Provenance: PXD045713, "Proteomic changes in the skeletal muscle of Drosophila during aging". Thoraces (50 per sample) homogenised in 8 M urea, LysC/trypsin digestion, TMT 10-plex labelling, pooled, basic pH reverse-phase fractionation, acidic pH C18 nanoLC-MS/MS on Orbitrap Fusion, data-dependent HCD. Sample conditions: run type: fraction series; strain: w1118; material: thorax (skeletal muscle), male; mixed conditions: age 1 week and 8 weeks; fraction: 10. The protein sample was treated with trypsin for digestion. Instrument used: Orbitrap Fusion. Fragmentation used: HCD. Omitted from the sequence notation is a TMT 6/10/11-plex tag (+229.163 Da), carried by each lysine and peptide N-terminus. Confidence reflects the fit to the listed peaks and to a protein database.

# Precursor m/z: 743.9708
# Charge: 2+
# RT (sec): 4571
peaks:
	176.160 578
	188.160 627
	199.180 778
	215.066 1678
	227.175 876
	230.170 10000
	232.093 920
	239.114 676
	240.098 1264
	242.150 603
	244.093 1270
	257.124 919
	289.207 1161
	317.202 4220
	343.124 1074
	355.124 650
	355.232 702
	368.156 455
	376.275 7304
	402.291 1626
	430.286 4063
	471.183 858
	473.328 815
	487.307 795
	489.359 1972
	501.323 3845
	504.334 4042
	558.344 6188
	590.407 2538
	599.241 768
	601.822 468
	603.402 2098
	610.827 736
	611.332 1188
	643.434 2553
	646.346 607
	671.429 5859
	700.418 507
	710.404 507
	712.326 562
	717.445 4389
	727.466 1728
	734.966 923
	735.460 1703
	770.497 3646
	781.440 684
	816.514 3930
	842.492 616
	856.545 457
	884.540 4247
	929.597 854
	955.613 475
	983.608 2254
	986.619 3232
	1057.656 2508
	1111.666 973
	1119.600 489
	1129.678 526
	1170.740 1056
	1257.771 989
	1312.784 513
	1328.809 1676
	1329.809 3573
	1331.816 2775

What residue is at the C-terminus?
Lysine, K.

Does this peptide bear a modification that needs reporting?
Modifications to report: none.

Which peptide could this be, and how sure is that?
- SLAGIVNVQK (confidence 99%)

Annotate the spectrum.
376.275 -> y1, 504.334 -> y2, 603.402 -> y3, 717.445 -> y4, 816.514 -> y5, 929.597 -> y6, 986.619 -> y7, 1057.656 -> y8, 1170.740 -> y9, 317.202 -> b1, 430.286 -> b2, 501.323 -> b3, 558.344 -> b4, 671.429 -> b5, 770.497 -> b6, 884.540 -> b7, 983.608 -> b8, 1111.666 -> b9, 487.307 -> y2-NH3, 700.418 -> y4-NH3, 289.207 -> a1, 402.291 -> a2, 473.328 -> a3, 643.434 -> a5, 856.545 -> a7, 955.613 -> a8, 734.966 -> precursor-H2O(2+), 735.460 -> precursor-NH3(2+), 242.150 -> int LAG, 355.232 -> int LAGI, 230.170 -> tag ion

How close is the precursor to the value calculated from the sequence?
Expected m/z 743.9715; deviation -0.9 ppm.

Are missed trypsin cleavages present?
None present.